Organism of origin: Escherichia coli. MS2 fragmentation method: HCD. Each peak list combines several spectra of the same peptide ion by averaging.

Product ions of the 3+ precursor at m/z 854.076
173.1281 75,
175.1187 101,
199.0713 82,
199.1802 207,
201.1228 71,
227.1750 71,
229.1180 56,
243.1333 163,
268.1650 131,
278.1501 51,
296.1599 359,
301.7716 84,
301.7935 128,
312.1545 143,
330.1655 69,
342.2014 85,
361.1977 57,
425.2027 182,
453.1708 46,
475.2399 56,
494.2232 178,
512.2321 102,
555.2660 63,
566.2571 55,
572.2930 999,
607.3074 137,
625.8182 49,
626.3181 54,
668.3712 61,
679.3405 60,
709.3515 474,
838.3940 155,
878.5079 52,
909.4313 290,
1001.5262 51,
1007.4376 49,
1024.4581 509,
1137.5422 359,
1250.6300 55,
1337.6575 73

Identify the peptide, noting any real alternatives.
M[Oxidation]RERIQALES[Phospho]ILDAEHPNWR 99%

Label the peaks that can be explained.
y1: 175.1187
IL-CO internal: 199.1802
LD-CO internal: 201.1228
IL internal: 227.1750
LD internal: 229.1180
LE internal: 243.1333
ILD internal: 342.2014
y2: 361.1977
DAEH internal: 453.1708
y3: 475.2399
y4-NH3: 555.2660
y4: 572.2930
y10(2+): 625.8182
y10(2+) 13C: 626.3181
y5: 709.3515
y6: 838.3940
y7: 909.4313
y8-NH3: 1007.4376
y8: 1024.4581
y9: 1137.5422
y10: 1250.6300